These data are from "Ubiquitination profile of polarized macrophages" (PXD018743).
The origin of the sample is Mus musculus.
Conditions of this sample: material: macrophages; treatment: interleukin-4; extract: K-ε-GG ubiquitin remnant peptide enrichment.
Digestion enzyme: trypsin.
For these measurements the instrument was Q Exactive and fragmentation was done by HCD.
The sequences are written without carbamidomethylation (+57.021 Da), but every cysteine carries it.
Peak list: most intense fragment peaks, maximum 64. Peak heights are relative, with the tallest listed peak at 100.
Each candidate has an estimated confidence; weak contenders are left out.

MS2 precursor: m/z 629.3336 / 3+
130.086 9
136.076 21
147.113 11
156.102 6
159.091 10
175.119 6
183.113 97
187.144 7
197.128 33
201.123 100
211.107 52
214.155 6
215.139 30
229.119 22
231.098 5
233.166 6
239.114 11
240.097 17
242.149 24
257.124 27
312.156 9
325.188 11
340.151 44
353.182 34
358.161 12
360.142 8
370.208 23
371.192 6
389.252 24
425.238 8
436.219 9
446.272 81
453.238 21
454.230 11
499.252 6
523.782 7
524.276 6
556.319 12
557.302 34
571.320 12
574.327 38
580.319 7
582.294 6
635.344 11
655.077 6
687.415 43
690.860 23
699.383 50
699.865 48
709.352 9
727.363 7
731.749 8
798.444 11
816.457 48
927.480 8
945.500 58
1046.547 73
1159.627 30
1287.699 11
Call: EVEIQQLTEELQGK[GG]K 0.99
Elemental formula: C80H136N22O30
Theoretical neutral mass: 1884.9793 Da
Matched intensity: 76%
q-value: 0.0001
From protein: Structural maintenance of chromosomes protein 5 (Smc5, Q8CG46)
Protein positions: 897-911
Measured neutral mass: 1884.979 Da
Peak annotations: 147.11 = y1; 389.25 = y2; 446.27 = y3; 574.33 = y4; 687.42 = y5; 816.46 = y6; 945.50 = y7; 1046.55 = y8; 523.78 = y8^2+; 1159.63 = y9; 580.32 = y9^2+; 1287.70 = y10; 229.12 = b2; 358.16 = b3; 727.36 = b6; 130.09 = y1-17; 556.32 = y4-18; 557.30 = y4-17; 798.44 = y6-18; 571.32 = y9-18^2+; 635.34 = y10-18^2+; 699.87 = y11-17^2+; 211.11 = b2-18; 340.15 = b3-18; 453.24 = b4-18; 709.35 = b6-18; 201.12 = a2; 187.14 = internal-LT-28; 197.13 = internal-LT-18; 214.16 = internal-IQ-28; 215.14 = internal-LT; 231.10 = internal-TE; 242.15 = internal-IQ; 257.12 = internal-QQ; 353.18 = internal-EIQ-18; 360.14 = internal-TEE; 370.21 = internal-IQQ; 371.19 = internal-EIQ; 499.25 = internal-EIQQ